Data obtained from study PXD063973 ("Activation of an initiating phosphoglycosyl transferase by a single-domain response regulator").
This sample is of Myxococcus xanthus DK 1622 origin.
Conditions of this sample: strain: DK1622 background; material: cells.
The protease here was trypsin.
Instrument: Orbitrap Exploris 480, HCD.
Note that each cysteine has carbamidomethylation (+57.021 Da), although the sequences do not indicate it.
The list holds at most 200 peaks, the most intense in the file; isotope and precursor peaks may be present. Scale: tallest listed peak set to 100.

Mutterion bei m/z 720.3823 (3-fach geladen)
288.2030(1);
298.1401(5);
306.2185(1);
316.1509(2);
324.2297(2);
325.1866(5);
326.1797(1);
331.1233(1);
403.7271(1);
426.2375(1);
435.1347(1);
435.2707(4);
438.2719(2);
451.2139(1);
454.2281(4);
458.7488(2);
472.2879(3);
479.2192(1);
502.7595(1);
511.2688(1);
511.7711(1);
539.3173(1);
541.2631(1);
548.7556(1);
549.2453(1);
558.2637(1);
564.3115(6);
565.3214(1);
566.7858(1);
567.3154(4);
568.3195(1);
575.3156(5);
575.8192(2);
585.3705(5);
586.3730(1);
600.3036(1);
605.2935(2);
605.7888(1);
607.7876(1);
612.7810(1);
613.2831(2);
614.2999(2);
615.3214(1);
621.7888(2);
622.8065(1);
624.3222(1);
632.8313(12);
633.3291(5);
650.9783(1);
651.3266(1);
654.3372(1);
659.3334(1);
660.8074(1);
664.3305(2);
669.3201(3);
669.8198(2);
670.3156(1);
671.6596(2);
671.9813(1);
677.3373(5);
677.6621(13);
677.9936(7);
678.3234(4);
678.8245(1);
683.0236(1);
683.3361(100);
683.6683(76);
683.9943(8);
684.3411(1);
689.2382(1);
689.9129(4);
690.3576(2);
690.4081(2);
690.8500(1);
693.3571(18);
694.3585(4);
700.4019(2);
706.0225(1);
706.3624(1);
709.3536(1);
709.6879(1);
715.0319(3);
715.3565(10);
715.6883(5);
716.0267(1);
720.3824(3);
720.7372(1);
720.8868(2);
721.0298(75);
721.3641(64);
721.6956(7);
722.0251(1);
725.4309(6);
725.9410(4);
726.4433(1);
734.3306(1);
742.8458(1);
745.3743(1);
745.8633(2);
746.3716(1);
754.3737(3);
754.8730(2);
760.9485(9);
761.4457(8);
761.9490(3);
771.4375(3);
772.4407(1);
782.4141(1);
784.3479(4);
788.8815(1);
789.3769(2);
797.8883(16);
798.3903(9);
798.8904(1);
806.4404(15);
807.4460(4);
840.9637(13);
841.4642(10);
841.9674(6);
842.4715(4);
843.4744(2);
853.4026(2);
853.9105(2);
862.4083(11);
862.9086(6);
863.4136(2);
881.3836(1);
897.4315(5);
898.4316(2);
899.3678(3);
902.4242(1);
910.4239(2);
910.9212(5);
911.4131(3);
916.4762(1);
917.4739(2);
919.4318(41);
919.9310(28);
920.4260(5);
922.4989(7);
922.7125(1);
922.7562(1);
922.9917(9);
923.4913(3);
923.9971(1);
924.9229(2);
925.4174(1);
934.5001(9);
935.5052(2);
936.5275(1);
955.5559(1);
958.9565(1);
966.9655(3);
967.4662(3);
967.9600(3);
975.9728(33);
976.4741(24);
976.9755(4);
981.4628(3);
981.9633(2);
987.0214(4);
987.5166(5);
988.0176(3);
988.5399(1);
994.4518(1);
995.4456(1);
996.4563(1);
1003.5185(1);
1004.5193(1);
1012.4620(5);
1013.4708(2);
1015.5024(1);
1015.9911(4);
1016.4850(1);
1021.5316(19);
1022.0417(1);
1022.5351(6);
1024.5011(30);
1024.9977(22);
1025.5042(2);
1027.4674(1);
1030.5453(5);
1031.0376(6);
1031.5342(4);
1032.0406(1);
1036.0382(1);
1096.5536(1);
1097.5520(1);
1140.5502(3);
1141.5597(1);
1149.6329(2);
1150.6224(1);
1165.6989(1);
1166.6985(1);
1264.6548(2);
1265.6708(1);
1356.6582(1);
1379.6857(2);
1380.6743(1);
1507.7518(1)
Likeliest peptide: VSEYCAAGRPIIAADLPVTR
Est. probability: 99%
Error: +2.1 ppm; Explained intensity: 13%; Bonds covered: 14 of 19; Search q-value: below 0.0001; Source protein: Glycosyl transferase, group 1 (MXAN_2992, Q1D822); Neutral mass: 2158.125 Da
Fragment matches: y19-H2O++ = 1021.5316 | y16++ = 840.9637 | y16++ isotope = 841.4642 | y15++ = 760.9485 | y15++ isotope = 761.4457 | y17++ = 922.4989 | y14++ = 725.4309 | y16++ 2nd isotope = 841.9674 | y5 = 585.3705 | b3-H2O = 298.1401 | y19++ = 1030.5453 | y18++ isotope = 987.5166 | y18++ = 987.0214 | y16++ 3rd isotope = 842.4715 | y13++ = 689.9129 | y4 = 472.2879 | y18++ 2nd isotope = 988.0176 | y15++ 2nd isotope = 761.9490 | y7 = 771.4375 | precursor+++ = 720.3824 | y13++ isotope = 690.4081 | b3 = 316.1509 | y6 = 700.4019 | b9 = 994.4518 | y5 isotope = 586.3730 | y11 = 1165.6989 | y9 = 955.5559 | y7 isotope = 772.4407 | y11 isotope = 1166.6985 | y19-H2O++ isotope = 1022.0417 | b12++ = 659.3334 | b4 = 479.2192
Likely also present: IPLNESQDDKSQIEEFIR, charge 3, m/z 721.03; its peaks: y2 = 288.2030 | b3 = 324.2297 | y3 = 435.2707 | b4 = 438.2719 | y4 = 564.3115 | b5 = 567.3154 | y5 = 693.3571 | y6 = 806.4404 | b8 = 897.4315 | y7 = 934.5001 | b9 = 1012.4620 | b10 = 1140.5502 | y9 = 1149.6329 | y10 = 1264.6548 | y11 = 1379.6857